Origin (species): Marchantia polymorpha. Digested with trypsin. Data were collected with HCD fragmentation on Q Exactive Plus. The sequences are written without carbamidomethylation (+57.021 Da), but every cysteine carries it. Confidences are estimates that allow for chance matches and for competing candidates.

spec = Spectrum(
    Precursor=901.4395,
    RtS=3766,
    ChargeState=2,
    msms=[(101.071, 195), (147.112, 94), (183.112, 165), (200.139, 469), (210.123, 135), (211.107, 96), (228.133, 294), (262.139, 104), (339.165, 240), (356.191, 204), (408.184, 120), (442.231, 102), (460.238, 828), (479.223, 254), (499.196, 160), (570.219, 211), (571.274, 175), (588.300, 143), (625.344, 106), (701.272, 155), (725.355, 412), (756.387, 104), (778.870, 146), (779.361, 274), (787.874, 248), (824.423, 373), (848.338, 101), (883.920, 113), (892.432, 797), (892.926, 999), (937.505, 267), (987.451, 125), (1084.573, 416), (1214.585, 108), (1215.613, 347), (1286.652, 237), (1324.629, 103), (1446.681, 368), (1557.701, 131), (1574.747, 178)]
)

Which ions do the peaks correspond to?
101.071 a1; 147.112 y1; 200.139 a2; 210.123 b2-H2O; 211.107 b2-NH3; 228.133 b2; 262.139 y2; 339.165 b3-NH3; 356.191 b3; 442.231 y4-H2O; 460.238 y4; 499.196 b4-NH3; 571.274 y5-NH3; 588.300 y5; 701.272 b6-NH3; 725.355 y6; 778.870 y13-H2O++; 779.361 y13-NH3++; 787.874 y13++; 824.423 y7; 848.338 b7-NH3; 892.432 precursor-H2O++; 892.926 precursor-NH3++; 937.505 y8; 1084.573 y9; 1214.585 b10; 1215.613 y10; 1286.652 y11; 1324.629 b11-H2O; 1446.681 y12; 1557.701 y13-NH3; 1574.747 y13

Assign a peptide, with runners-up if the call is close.
QVQCAMFIVHQPTDK [0.99]

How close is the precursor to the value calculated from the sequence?
The calculated value is m/z 901.4398, and the resulting error is -0.4 ppm.

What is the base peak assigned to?
m/z 892.926 corresponds to precursor-NH3++, i.e. the whole peptide after loss of ammonia.